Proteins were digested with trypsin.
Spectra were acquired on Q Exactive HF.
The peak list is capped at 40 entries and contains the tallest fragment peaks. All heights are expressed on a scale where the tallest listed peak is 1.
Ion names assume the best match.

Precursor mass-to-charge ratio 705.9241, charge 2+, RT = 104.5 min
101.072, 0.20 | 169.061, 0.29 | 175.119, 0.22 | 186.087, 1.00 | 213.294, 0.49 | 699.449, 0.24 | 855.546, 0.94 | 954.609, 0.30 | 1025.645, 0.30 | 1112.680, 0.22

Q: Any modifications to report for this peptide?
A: Nope.

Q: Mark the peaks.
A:
175.119,y1
699.449,y7
855.546,y9
954.609,y10
1025.645,y11
1112.680,y12
186.087,b2
169.061,b2-NH3
101.072,imm Q

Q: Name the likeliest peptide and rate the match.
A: GQLSAVGVVIGLAAR
Certainty: 99%

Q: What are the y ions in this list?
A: y1, y7, y9, y10, y11 and y12.

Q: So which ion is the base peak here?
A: What appears at m/z 186.087 is b2, namely the first 2 residues (GQ), charge 1+.

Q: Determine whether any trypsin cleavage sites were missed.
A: Missed cleavages: none.